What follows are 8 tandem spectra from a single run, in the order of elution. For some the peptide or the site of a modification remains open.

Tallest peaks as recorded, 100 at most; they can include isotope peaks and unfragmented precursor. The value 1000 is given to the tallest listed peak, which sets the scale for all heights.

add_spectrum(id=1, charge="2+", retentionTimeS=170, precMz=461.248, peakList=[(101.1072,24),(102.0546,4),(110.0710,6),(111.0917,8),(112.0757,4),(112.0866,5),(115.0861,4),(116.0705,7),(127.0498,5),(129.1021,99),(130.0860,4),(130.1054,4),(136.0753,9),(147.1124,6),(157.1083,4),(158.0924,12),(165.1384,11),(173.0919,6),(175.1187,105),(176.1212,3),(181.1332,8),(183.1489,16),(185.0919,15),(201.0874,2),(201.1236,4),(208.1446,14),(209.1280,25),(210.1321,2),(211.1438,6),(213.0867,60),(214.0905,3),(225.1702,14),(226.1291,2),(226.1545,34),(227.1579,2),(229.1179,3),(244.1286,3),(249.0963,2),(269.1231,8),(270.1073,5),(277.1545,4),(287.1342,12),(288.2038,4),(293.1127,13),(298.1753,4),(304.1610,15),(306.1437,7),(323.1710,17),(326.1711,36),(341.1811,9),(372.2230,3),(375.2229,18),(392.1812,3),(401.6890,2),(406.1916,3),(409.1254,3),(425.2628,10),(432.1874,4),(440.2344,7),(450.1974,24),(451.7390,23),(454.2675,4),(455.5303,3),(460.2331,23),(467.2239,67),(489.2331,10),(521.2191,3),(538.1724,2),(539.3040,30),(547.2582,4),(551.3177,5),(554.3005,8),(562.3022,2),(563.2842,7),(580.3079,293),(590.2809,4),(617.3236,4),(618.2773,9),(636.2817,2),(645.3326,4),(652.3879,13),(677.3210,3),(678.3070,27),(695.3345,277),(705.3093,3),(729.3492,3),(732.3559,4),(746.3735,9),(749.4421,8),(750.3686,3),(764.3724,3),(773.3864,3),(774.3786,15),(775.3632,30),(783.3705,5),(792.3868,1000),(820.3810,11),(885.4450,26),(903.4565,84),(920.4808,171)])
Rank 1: no peptide assigned

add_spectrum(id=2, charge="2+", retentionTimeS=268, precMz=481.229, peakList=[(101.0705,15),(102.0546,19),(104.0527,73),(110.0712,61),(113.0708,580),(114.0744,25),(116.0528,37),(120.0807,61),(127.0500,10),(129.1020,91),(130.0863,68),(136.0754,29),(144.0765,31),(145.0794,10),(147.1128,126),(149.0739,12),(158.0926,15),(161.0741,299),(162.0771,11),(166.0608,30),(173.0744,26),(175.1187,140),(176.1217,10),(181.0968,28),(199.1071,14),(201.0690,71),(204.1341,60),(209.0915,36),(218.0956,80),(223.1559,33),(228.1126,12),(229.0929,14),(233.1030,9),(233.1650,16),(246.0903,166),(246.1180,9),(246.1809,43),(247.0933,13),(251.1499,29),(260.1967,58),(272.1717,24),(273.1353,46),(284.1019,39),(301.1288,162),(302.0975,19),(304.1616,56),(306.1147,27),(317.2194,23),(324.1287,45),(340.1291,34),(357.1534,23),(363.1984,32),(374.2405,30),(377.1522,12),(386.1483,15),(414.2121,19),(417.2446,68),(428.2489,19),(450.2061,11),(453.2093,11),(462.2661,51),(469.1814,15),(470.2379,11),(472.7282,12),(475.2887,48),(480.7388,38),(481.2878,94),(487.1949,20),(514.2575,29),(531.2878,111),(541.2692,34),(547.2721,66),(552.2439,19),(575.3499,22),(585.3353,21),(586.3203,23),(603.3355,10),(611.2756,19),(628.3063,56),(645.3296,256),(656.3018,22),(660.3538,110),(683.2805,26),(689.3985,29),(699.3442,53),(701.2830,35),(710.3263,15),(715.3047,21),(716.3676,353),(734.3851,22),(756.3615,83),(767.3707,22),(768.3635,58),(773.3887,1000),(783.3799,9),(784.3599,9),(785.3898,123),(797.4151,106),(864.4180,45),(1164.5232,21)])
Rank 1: no peptide assigned

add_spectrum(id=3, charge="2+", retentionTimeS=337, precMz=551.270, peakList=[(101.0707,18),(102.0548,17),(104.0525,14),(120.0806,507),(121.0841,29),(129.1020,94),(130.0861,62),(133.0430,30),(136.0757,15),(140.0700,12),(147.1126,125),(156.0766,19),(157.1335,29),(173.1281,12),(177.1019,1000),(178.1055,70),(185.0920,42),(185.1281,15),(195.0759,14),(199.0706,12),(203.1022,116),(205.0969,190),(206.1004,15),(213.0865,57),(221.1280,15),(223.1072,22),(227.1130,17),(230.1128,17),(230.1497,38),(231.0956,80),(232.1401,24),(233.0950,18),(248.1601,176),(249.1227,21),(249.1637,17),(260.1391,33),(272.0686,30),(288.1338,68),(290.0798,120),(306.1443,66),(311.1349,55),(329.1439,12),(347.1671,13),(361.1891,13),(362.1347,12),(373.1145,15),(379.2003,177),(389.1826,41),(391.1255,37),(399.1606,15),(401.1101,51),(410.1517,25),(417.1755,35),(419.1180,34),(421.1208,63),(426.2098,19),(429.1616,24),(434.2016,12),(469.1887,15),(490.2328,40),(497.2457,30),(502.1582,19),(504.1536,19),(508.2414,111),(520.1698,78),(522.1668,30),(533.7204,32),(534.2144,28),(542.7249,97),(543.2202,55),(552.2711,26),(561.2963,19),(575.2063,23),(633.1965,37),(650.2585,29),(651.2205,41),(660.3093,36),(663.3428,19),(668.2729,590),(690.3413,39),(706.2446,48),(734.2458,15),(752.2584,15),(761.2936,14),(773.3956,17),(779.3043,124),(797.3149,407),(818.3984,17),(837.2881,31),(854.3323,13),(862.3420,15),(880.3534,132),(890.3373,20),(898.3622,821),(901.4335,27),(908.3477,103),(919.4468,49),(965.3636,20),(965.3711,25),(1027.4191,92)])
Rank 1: no peptide assigned
A peptide near this m/z would explain some peaks: GFTEC(cam)EMTK (2+, m/z 551.73): 147.1126 [y1]; 205.0969 [b2]; 248.1601 [y2]; 306.1443 [b3]; 379.2003 [y3]; 508.2414 [y4]; 668.2729 [y5]; 797.3149 [y6]; 898.3622 [y7]

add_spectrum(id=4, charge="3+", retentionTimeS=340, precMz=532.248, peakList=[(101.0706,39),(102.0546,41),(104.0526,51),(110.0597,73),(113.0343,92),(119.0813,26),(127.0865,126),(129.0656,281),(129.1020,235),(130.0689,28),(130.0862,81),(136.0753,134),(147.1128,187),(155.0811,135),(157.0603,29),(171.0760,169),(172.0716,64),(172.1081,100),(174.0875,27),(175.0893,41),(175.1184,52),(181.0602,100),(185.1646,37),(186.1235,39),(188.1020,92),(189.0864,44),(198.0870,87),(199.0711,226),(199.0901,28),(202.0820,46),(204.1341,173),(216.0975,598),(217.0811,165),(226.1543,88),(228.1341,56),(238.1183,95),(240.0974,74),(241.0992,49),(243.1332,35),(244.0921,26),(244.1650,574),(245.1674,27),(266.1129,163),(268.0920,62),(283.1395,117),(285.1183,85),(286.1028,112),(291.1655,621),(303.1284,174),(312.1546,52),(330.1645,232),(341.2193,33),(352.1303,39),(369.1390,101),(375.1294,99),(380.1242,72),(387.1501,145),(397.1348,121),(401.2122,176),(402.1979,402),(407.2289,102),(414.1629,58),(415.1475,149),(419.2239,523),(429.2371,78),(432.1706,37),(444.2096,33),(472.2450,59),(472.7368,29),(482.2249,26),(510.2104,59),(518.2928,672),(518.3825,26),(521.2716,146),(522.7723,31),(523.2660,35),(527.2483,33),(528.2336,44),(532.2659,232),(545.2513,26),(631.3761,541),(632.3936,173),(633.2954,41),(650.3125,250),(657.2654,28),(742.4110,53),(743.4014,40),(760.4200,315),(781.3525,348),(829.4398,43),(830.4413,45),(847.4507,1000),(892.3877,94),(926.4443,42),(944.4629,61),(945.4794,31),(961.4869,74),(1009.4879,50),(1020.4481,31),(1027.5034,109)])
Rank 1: not identified

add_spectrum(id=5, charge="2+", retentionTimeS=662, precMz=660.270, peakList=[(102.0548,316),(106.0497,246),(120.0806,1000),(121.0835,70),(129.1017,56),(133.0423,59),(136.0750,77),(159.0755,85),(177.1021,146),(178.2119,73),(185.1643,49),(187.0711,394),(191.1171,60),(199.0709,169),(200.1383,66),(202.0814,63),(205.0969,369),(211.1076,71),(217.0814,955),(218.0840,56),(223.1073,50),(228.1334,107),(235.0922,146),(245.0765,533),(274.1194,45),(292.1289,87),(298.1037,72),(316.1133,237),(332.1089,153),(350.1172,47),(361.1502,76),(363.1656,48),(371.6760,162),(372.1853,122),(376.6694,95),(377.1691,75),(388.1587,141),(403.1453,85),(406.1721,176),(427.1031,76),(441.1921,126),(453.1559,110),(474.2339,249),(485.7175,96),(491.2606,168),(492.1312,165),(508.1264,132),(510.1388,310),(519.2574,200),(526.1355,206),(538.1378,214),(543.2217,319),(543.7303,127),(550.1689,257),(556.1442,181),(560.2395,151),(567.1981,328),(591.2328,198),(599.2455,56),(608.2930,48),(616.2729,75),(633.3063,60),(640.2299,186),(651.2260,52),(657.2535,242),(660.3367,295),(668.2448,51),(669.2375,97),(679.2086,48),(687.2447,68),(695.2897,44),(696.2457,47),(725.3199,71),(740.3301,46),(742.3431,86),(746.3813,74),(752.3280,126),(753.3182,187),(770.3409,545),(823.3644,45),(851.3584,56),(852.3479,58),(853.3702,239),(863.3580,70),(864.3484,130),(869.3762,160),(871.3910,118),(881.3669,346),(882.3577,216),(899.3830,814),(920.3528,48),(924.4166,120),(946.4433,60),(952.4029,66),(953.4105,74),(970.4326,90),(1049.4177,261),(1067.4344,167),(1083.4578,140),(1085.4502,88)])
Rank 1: none found

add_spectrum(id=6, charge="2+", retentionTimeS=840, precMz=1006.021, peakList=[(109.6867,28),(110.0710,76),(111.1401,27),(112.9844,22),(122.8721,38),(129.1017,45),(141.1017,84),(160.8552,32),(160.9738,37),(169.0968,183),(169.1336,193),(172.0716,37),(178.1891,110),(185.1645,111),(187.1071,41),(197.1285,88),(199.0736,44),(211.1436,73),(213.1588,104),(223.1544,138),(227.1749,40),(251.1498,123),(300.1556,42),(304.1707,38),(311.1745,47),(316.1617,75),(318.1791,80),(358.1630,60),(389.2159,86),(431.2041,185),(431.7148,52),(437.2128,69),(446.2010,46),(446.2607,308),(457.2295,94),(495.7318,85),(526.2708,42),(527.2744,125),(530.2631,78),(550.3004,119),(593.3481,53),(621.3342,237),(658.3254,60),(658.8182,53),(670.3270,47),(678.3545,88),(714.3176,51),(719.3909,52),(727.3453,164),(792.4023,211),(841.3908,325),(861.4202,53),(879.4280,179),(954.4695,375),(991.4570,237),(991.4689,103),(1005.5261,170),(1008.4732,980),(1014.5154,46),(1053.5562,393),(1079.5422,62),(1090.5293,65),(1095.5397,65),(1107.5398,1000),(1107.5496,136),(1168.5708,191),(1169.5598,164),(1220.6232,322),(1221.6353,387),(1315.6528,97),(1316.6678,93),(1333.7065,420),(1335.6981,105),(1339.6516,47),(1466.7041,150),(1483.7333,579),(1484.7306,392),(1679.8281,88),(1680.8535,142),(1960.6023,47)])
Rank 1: unknown

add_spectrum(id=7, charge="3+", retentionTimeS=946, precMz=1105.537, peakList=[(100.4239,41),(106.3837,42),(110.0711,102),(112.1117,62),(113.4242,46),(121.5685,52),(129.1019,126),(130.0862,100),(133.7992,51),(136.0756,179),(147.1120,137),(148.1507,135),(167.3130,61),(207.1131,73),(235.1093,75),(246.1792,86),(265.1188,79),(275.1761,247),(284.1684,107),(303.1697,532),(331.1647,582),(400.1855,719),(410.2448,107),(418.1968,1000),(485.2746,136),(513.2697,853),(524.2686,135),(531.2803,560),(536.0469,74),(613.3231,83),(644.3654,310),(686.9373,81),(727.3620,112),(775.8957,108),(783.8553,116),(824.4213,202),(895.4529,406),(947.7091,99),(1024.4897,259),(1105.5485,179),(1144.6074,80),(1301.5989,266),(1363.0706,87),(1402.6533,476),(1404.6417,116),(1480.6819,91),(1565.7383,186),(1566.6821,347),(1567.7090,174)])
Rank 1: not identified

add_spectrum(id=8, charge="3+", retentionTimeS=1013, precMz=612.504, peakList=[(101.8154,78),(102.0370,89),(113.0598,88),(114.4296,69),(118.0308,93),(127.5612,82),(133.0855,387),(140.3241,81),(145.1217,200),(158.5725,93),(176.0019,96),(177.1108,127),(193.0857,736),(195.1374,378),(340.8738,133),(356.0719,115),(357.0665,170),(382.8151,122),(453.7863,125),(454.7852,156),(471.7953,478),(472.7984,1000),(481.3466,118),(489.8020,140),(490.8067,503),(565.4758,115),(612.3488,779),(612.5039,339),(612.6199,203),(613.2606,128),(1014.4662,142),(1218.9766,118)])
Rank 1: not identified

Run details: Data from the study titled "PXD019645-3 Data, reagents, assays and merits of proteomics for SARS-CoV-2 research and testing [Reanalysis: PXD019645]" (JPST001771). Sample details: material: cells. Digest: trypsin. Instrument: Orbitrap Fusion Lumos.